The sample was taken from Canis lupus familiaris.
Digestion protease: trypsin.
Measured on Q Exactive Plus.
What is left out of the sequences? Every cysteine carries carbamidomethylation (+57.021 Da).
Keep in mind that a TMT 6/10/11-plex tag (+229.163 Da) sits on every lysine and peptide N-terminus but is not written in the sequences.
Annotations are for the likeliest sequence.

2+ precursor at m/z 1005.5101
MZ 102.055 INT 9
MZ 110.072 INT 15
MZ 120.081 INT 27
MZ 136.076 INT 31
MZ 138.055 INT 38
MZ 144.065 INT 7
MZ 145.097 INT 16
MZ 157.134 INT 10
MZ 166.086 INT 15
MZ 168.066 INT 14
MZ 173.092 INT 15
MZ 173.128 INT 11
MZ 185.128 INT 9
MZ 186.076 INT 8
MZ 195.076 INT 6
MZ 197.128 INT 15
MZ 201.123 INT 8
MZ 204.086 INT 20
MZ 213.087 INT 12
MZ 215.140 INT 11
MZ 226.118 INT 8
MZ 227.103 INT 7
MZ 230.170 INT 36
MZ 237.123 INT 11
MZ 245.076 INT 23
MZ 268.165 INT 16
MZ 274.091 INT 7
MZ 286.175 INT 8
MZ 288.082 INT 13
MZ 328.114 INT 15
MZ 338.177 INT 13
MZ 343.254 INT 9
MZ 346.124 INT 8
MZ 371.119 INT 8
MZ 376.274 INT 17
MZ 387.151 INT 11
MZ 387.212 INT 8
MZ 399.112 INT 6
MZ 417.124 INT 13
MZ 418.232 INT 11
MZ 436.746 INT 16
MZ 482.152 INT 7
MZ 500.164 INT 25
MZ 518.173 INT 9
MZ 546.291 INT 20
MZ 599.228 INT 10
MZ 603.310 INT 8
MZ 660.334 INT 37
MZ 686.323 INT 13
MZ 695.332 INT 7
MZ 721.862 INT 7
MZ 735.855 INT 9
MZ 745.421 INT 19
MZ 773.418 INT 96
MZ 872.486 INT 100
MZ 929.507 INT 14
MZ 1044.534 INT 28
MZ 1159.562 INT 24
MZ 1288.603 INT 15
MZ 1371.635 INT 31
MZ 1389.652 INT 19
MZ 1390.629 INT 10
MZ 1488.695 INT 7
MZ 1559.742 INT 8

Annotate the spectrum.
166.09 [y1 +F], 237.12 [y2 +A], 418.23 [b2 +GM], 546.29 [b3 +Q], 603.31 [b4 +G], 660.33 [b5 +G], 773.42 [b6 +L], 872.49 [b7 +V], 929.51 [b8 +G], 1044.53 [b9 +D], 1159.56 [b10 +D], 1288.60 [b11 +E], 1389.65 [b12 +T], 1371.64 [b12-H2O], 745.42 [a6], 145.10 [internal-TA-CO], 157.13 [internal-AL-CO], 173.09 [internal-TA], 173.13 [internal-TV-CO], 185.13 [internal-AL], 197.13 [internal-LT-H2O], 201.12 [internal-TV], 215.14 [internal-LT], 245.08 [internal-DE], 268.17 [internal-ALT-H2O], 286.18 [internal-ALT], 288.08 [internal-GDD], 328.11 [internal-DET-H2O], 346.12 [internal-DET], 387.15 [internal-VGDD], 417.12 [internal-GDDE], 102.06 [immonium E], 120.08 [immonium F], 230.17 [intact tag]

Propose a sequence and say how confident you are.
#1 GMQGGLVGDDETVALTAF (99%)

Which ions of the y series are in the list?
y1 and y2.

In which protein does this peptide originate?
C4a anaphylatoxin (LOC481722, A0A8P0PB17), residues 1281 to 1298 (shared; other genes: 1).

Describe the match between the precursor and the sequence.
With a calculated m/z of 1005.5062, the error comes to +3.9 ppm.

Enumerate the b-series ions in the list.
b2, b3, b4, b5, b6, b7, b8, b9, b10, b11 and b12.